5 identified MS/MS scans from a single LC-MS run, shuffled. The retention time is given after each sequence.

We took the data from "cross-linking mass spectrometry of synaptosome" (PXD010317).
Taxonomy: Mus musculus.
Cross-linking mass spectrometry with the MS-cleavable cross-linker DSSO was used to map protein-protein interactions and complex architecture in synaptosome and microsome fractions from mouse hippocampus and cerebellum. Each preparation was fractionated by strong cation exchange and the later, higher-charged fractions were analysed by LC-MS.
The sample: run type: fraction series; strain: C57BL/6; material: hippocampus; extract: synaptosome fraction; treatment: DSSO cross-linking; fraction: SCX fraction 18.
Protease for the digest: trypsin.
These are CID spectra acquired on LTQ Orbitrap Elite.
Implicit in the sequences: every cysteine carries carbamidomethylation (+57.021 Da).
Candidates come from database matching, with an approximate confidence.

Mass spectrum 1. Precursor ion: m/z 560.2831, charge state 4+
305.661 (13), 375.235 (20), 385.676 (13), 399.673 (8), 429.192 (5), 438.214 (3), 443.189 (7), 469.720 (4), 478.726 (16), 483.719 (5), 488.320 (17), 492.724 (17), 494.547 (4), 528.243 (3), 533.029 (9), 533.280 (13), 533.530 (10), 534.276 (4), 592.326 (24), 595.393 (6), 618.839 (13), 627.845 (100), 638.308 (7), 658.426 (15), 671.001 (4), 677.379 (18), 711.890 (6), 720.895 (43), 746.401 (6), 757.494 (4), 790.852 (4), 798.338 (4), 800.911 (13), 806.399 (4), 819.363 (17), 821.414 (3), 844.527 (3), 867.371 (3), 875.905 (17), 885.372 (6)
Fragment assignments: 627.845 y12++, 720.895 y14++, 592.326 y11++, 375.235 y3, 677.379 y13++, 819.363 b15++, 492.724 b8++, 875.905 b16++, 488.320 y4, 658.426 y6, 618.839 y12-H2O++, 800.911 y15++, 399.673 b6++, 443.189 b7++, 638.308 b5, 711.890 y14-H2O++, 885.372 b7, 483.719 b8-H2O++, 534.276 y15+++, 494.547 b13+++, 790.852 b14++, 757.494 y7, 671.001 y18+++, 798.338 b6, 528.243 b9++, 844.527 y8
Leading candidate: VQHCICSVASDHSVGLLSLR [0.99]
Eluted at 97.1 min

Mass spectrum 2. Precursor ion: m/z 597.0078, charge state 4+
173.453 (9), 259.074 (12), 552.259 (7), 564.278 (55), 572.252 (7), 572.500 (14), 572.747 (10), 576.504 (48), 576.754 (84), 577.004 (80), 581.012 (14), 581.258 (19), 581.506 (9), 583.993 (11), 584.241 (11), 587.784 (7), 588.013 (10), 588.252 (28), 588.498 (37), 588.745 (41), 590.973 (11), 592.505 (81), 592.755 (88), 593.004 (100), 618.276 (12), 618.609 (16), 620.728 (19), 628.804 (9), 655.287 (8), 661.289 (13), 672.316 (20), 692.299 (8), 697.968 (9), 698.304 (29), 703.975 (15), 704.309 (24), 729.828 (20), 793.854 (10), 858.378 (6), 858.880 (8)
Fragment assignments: 593.004 prec-NH3++++ iso1, 592.755 prec-NH3++++, 592.505 prec-H2O++++, 564.278 y9++, 704.309 y17+++ iso1, 672.316 y11++, 729.828 y12++, 620.728 b10-H2O++, 618.609 y15+++ iso1, 703.975 y17+++, 661.289 y16+++, 259.074 b2-NH3, 618.276 y15+++, 584.241 y5-NH3, 793.854 y13++, 628.804 y10++
Leading candidate: QM(+15.99)QEHEQDSELREQM(+15.99)SGYK [0.99]
Eluted at 40.4 min

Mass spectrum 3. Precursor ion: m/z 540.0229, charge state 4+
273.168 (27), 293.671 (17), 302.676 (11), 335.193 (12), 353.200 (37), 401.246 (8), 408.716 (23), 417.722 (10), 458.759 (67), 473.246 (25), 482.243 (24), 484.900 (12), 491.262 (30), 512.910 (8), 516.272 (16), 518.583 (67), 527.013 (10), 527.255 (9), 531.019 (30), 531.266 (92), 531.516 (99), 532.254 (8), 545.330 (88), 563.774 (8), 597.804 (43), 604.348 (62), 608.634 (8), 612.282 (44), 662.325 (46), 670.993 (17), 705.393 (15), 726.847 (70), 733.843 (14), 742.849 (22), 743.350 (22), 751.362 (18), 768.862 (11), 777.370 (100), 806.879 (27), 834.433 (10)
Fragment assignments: 777.370 y13++, 545.330 y5, 726.847 y12++, 458.759 y8++, 518.583 y13+++, 604.348 b6, 662.325 y11++, 612.282 b11-H2O++, 597.804 y10++, 353.200 b7++, 491.262 b5, 273.168 y5++, 806.879 b14++, 482.243 b9++, 408.716 b8-H2O++, 743.350 b13++ iso1, 742.849 b13++, 670.993 b18+++, 293.671 b6-H2O++, 516.272 y9++, 705.393 b7, 733.843 b13-H2O++, 335.193 y3, 484.900 y12+++, 302.676 b6++, 768.862 y13-NH3++, 834.433 b8, 417.722 b8++, 401.246 y7++, 563.774 b10++
Leading candidate: KGGFTLTEEYDDKQPLTSK [0.99]
Eluted at 82.0 min

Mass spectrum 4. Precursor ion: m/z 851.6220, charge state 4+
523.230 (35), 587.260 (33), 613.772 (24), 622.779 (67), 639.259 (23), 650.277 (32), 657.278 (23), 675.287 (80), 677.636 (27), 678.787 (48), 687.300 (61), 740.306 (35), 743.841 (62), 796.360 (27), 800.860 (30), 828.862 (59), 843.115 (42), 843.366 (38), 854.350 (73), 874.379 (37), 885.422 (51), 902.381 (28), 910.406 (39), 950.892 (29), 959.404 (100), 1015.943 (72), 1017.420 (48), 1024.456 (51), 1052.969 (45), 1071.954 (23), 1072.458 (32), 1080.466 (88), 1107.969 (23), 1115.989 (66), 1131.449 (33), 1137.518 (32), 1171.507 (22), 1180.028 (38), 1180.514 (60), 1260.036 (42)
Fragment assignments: 959.404 y17++, 1080.466 y19++, 675.287 b6, 854.350 y7, 1015.943 y18++, 622.779 b11++, 1115.989 y20++, 743.841 b13++, 687.300 b12++, 828.862 y15++, 1024.456 b18++, 885.422 b8, 678.787 y12++, 1017.420 y8, 1052.969 b19++, 1260.036 y22++, 910.406 y24+++, 874.379 b15++, 740.306 y6, 523.230 b9++, 587.260 b10++, 1131.449 y9, 1072.458 y19-NH3++ iso1, 650.277 y11++, 800.860 b14++, 950.892 y17-NH3++, 902.381 y16++, 677.636 y18+++, 796.360 b22+++, 613.772 b11-H2O++, 639.259 y5, 657.278 b6-H2O, 1071.954 y19-NH3++, 1171.507 y21-NH3++
Leading candidate: ERASACPLCQAELNM(+15.99)GSRGPANYNTCTACK [0.99]
Eluted at 72.4 min

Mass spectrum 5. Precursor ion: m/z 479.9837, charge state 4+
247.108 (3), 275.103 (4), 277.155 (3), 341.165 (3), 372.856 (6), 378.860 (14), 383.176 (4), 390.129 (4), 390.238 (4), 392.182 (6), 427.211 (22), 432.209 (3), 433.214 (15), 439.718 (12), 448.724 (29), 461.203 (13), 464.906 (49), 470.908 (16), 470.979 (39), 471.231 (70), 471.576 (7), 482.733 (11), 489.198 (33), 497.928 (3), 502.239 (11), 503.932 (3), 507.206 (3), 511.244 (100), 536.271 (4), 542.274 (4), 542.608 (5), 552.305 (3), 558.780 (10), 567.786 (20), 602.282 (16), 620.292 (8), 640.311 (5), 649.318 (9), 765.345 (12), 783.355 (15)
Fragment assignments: 511.244 y9++, 489.198 b4-H2O, 567.786 y10++, 470.908 y12+++, 602.282 b5-H2O, 433.214 y11+++, 783.355 b6, 378.860 y10+++, 765.345 b6-H2O, 502.239 y9-H2O++, 482.733 y8++, 558.780 y10-H2O++, 649.318 y11++, 620.292 b5, 542.608 y14+++ iso1, 640.311 y11-H2O++, 390.129 b3-H2O, 390.238 int. LYL, 542.274 y14+++, 275.103 b2-H2O, 432.209 y7++, 341.165 y9+++, 277.155 int. LY, 503.932 y13+++, 507.206 b4
Leading candidate: EYDVLYLGTEDGHLHR [0.99]
Eluted at 99.1 min